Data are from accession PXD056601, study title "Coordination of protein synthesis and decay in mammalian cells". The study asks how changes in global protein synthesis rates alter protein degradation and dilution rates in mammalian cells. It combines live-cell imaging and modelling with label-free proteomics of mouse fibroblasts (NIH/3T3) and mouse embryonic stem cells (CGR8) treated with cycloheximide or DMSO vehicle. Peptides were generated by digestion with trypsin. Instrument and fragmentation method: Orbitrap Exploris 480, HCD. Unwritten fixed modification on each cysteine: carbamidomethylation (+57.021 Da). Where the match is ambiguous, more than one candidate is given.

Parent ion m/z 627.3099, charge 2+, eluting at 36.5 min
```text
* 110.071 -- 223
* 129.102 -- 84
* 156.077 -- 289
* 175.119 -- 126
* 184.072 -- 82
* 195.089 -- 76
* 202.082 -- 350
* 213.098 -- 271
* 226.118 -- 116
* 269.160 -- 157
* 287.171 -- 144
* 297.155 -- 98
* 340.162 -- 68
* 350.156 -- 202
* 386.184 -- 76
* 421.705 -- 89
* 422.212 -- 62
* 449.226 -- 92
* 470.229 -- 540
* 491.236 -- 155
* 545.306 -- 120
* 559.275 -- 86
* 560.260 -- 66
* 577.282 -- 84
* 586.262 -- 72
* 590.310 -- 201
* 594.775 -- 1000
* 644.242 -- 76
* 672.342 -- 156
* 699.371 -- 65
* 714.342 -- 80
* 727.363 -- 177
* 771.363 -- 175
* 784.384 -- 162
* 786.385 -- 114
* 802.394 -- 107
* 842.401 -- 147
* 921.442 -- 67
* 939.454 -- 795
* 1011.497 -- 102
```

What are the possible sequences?
GGSLPAGHQVHGH
P(correct): 0.99

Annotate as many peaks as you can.
156.077 → y1 +H
213.098 → y2 +G
350.156 → y3 +H
449.226 → y4 +V
577.282 → y5 +Q
714.342 → y6 +H
771.363 → y7 +G
386.184 → y7^2
842.401 → y8 +A
421.705 → y8^2
939.454 → y9 +P
470.229 → y9^2
202.082 → b3 +GGS
195.089 → y2-H2O
560.260 → y5-NH3
184.072 → b3-H2O
297.155 → b4-H2O
226.118 → int(PAG)
422.212 → int(GHQV)
491.236 → int(PAGHQ)
110.071 → H immonium